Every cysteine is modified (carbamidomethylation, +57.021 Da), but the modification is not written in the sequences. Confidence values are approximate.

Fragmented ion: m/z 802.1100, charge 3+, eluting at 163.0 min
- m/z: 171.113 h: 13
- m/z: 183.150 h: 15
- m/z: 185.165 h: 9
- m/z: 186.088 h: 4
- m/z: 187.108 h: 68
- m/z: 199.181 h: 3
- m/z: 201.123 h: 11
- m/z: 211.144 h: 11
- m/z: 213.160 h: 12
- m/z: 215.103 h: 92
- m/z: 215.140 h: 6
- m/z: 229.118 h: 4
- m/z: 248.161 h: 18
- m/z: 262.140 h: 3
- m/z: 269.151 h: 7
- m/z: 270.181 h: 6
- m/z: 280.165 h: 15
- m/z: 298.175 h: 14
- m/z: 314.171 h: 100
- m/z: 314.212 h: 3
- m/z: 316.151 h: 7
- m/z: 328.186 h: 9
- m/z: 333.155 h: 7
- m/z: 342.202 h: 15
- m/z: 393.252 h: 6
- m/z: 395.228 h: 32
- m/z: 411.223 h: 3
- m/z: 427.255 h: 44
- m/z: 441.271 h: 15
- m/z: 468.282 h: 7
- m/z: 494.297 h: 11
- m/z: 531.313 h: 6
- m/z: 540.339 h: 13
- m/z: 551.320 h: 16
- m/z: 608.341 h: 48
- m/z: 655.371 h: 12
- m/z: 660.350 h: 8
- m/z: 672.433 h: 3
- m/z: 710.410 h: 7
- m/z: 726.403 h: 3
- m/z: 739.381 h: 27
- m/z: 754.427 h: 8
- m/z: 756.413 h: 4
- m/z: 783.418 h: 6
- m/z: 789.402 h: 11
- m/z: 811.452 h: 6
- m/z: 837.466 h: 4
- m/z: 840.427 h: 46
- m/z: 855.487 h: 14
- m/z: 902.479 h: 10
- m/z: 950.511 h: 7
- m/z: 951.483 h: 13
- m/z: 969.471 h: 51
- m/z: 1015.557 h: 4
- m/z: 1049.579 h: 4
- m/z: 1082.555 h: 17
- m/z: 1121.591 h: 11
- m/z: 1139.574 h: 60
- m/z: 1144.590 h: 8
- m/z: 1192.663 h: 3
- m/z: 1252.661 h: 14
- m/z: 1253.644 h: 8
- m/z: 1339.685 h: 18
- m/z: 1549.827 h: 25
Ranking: {"DVVLLDVTPLSLGIETMGGVFTK": 0.99}
Molecular formula: C109H182N24O34S; Monoisotopic mass: 2403.2971 Da; Precursor mass error: +4.6 ppm; Backbone bonds with an ion: 18 of 22; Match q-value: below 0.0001; Protein: Chaperone protein DnaK (dnaK, O06942); Measured neutral mass: 2403.308 Da
Peak identities:
- m/z: 171.113 h: 13 id: internal LG
- m/z: 183.150 h: 15 id: internal PL-CO
- m/z: 185.165 h: 9 id: internal VL-CO
- m/z: 186.088 h: 4 id: unassigned
- m/z: 187.108 h: 68 id: a2
- m/z: 199.181 h: 3 id: unassigned
- m/z: 201.123 h: 11 id: internal VT
- m/z: 211.144 h: 11 id: internal PL
- m/z: 213.160 h: 12 id: internal VL
- m/z: 215.103 h: 92 id: b2
- m/z: 215.140 h: 6 id: unassigned
- m/z: 229.118 h: 4 id: internal LD
- m/z: 248.161 h: 18 id: y2
- m/z: 262.140 h: 3 id: unassigned
- m/z: 269.151 h: 7 id: unassigned
- m/z: 270.181 h: 6 id: unassigned
- m/z: 280.165 h: 15 id: internal VTP-H2O
- m/z: 298.175 h: 14 id: internal VTP
- m/z: 314.171 h: 100 id: b3
- m/z: 314.212 h: 3 id: unassigned
- m/z: 316.151 h: 7 id: internal DVT
- m/z: 328.186 h: 9 id: internal LDV
- m/z: 333.155 h: 7 id: unassigned
- m/z: 342.202 h: 15 id: internal LLD
- m/z: 393.252 h: 6 id: unassigned
- m/z: 395.228 h: 32 id: y3
- m/z: 411.223 h: 3 id: unassigned
- m/z: 427.255 h: 44 id: b4
- m/z: 441.271 h: 15 id: internal VLLD
- m/z: 468.282 h: 7 id: internal PLSLG
- m/z: 494.297 h: 11 id: y4
- m/z: 531.313 h: 6 id: unassigned
- m/z: 540.339 h: 13 id: b5
- m/z: 551.320 h: 16 id: y5
- m/z: 608.341 h: 48 id: y6
- m/z: 655.371 h: 12 id: b6
- m/z: 660.350 h: 8 id: unassigned
- m/z: 672.433 h: 3 id: unassigned
- m/z: 710.410 h: 7 id: unassigned
- m/z: 726.403 h: 3 id: unassigned
- m/z: 739.381 h: 27 id: y7
- m/z: 754.427 h: 8 id: unassigned
- m/z: 756.413 h: 4 id: unassigned
- m/z: 783.418 h: 6 id: unassigned
- m/z: 789.402 h: 11 id: unassigned
- m/z: 811.452 h: 6 id: unassigned
- m/z: 837.466 h: 4 id: b8-H2O
- m/z: 840.427 h: 46 id: y8
- m/z: 855.487 h: 14 id: b8
- m/z: 902.479 h: 10 id: unassigned
- m/z: 950.511 h: 7 id: unassigned
- m/z: 951.483 h: 13 id: unassigned
- m/z: 969.471 h: 51 id: y9
- m/z: 1015.557 h: 4 id: unassigned
- m/z: 1049.579 h: 4 id: unassigned
- m/z: 1082.555 h: 17 id: y10
- m/z: 1121.591 h: 11 id: unassigned
- m/z: 1139.574 h: 60 id: y11
- m/z: 1144.590 h: 8 id: unassigned
- m/z: 1192.663 h: 3 id: unassigned
- m/z: 1252.661 h: 14 id: y12
- m/z: 1253.644 h: 8 id: unassigned
- m/z: 1339.685 h: 18 id: y13
- m/z: 1549.827 h: 25 id: y15
Likely co-fragmented peptide: ANFALGGITNAMVELLEEGLVDK, charge 3, m/z 802.09; its peaks: 186.09 b2, 262.14 y2, 333.16 b3, 531.31 y5, 789.40 y7, 902.48 y8

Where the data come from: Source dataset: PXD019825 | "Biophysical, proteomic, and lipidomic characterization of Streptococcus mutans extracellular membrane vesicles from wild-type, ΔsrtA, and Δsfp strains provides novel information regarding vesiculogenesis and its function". Sample: Streptococcus mutans serotype C. Sample conditions: material: cytoplasmic membrane; medium: Terleckyj defined medium; genotype: srtA deletion. For digestion, trypsin was used. Acquisition instrument: Q Exactive HF.